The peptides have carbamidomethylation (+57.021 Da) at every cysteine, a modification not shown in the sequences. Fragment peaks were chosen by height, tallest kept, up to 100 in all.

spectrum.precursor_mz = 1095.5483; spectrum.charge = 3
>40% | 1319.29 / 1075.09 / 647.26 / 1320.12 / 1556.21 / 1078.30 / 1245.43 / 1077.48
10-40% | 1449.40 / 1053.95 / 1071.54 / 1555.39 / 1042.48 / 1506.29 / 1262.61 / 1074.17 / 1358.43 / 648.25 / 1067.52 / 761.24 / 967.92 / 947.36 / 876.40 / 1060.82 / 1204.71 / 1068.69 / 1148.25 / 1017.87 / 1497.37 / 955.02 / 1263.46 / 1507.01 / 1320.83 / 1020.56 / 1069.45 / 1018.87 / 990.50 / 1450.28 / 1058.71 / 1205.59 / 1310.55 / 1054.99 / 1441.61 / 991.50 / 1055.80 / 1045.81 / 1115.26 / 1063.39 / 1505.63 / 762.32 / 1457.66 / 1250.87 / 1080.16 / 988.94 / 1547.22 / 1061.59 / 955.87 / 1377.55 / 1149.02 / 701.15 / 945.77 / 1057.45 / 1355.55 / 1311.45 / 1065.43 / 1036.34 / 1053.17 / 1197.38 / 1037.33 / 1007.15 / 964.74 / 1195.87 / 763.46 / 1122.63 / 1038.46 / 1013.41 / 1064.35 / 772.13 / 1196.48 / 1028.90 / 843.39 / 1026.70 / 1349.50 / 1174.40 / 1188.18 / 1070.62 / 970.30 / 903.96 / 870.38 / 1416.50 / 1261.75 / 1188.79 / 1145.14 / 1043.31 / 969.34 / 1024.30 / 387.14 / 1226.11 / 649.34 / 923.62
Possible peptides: {"NEANDPALKDELLAEANVMQQLDNPYIVR at M+1": "speculative"}
Neutral mass: 3283.623 Da (M+1 peak)
Fragment ions: y3+ (387.14), y5+ (647.26), y6+ (761.24), y7+ (876.40), y10+ (1245.43), b11+ (1197.38), b12+ (1310.55), b21++ (1148.25), b22++ (1204.71), b24++ (1319.29), b26++ (1449.40), b27++ (1505.63), b28++ (1555.39), y12-H2O+ (1457.66), b20-H2O++ (1075.09), y5+ isotope (648.25), y6+ isotope (762.32), b12+ isotope (1311.45)

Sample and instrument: Enzyme used for proteolysis: trypsin. Fragmentation technique: CID. Fragments were measured at unit resolution, so match them within 0.5 m/z.